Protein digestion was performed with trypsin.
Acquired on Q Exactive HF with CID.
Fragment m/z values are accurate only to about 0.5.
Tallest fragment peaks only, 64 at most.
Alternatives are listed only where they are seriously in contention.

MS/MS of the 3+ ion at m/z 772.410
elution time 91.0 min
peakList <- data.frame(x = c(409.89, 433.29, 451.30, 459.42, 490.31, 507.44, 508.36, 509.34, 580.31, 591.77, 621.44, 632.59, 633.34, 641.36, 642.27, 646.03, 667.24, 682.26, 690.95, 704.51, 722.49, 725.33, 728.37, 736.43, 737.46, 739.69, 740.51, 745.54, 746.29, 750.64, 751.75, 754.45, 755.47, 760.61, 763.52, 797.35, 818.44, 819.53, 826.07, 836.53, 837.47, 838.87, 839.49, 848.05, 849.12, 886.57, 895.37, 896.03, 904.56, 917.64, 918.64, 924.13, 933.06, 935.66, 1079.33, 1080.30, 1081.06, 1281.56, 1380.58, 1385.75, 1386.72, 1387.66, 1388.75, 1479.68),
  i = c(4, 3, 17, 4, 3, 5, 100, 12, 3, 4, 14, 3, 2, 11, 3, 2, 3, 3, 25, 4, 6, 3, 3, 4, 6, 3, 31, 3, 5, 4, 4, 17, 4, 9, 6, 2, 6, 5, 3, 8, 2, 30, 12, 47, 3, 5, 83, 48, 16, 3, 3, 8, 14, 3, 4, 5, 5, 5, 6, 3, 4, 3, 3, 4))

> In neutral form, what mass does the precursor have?
The neutral mass is 2314.208 Da, from (m/z − 1.00728) × 3.

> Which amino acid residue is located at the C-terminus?
Lysine, symbol K.

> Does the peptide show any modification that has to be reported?
Yes, it carries a TMTpro tag on the N-terminus, carbamidomethylation on C7 and a TMTpro tag on K16.

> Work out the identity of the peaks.
451.30 (y1), 490.31 (y2-H2O), 508.36 (y2), 509.34 (y2 13C), 591.77 (b8²⁺), 621.44 (y3), 641.36 (b9²⁺), 690.95 (b10²⁺), 704.51 (y4-H2O), 722.49 (y4), 740.51 (b11²⁺), 797.35 (b12²⁺), 836.53 (y5), 837.47 (y5 13C), 838.87 (b13-H2O²⁺), 848.05 (b13²⁺), 895.37 (b14-H2O²⁺), 904.56 (b14²⁺), 917.64 (y6-H2O), 924.13 (b15-H2O²⁺), 933.06 (b15²⁺ or y15-H2O²⁺), 935.66 (y6), 1281.56 (b9), 1380.58 (b10), 1479.68 (b11)

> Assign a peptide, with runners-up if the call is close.
[+304.2071]-QSSGENC[+57.0215]DVVVNTLGK[+304.2071] (confidence 99%)